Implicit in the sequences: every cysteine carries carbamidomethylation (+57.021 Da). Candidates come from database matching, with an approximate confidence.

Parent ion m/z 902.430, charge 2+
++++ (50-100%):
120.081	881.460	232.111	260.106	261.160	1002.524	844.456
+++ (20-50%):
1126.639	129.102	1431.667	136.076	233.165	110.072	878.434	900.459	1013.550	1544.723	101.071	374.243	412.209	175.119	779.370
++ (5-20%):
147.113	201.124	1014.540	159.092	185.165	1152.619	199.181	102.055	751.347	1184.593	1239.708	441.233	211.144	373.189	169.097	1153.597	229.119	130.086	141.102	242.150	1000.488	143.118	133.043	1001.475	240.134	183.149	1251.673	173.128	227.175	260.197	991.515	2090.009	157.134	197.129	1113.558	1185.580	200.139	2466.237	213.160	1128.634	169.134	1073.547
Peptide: CVISCALYEDFWIK (very strong, 99%)
Modified residues: only the fixed ones
Molecular formula: C83H122N18O23S2
Monoisotopic mass: 1802.8372 Da
Protein match: Pre-mRNA-processing factor 39 (FAM179B, A0A3Q2U6Y4)
Location: 391-404
Precursor neutral mass: 1802.845 Da
Order taken from the database: C1-V2, S4-C5, Y8-W12
Labelled peaks: 102.055 -> imm E | 120.081 -> imm F | 129.102 -> y1-H2O | 130.086 -> y1-NH3 | 133.043 -> a1 | 136.076 -> imm Y | 147.113 -> y1 | 159.092 -> imm W | 232.111 -> a2 | 260.106 -> b2 | 260.197 -> y2 | 373.189 -> b3 | 1000.488 -> y7 | 1113.558 -> y8 | 1184.593 -> y9 | 1431.667 -> y11 | 1544.723 -> y12

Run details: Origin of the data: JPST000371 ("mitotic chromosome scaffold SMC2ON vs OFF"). Sample: Gallus gallus. The proteins were cleaved with trypsin. Spectra were acquired on LTQ Orbitrap Velos.